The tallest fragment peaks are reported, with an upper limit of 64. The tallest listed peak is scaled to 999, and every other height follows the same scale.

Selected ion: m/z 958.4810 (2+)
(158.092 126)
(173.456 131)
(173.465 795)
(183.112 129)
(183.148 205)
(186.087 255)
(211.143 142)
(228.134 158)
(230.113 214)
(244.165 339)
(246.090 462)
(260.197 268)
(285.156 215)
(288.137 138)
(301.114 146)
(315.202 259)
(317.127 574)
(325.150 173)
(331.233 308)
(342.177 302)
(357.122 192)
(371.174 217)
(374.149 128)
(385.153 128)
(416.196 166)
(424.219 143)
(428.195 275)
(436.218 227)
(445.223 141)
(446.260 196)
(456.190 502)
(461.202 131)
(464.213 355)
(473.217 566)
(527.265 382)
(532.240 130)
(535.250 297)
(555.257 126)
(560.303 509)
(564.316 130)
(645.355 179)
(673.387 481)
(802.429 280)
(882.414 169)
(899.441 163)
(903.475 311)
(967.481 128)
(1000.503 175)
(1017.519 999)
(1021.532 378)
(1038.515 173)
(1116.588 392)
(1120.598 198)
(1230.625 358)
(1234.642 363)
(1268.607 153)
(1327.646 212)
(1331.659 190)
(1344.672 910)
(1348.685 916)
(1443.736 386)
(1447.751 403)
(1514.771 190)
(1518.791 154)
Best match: GVMNAVNNVNTEINDALK
Est. probability: 0.99
Other candidates: none close
PTMs: none; Chemical formula: C79H134N24O29S; Calculated monoisotopic mass: 1914.9469 Da; Precursor error: +0.3 ppm; Backbone bonds with an ion: 14 of 17; Precursor neutral mass: 1914.947 Da
Peak labels: 260.197: y2 | 331.233: y3 | 446.260: y4 | 560.303: y5 | 673.387: y6 | 802.429: y7 | 903.475: y8 | 1017.519: y9 | 1116.588: y10 | 1230.625: y11 | 1344.672: y12 | 1443.736: y13 | 1514.771: y14 | 288.137: b3 | 473.217: b5 | 899.441: b9 | 1327.646: y12-NH3 | 385.153: b4-NH3 | 456.190: b5-NH3 | 555.257: b6-NH3 | 882.414: b9-NH3 | 445.223: a5 | 158.092: int. NA-CO | 186.087: int. NA | 228.134: int. IN | 246.090: int. MN | 285.156: int. NAV | 301.114: int. NDA | 317.127: int. MNA | 416.196: int. VMNA

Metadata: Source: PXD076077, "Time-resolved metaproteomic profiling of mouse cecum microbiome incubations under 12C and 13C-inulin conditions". Protease used: trypsin. Acquired on Orbitrap Fusion with HCD.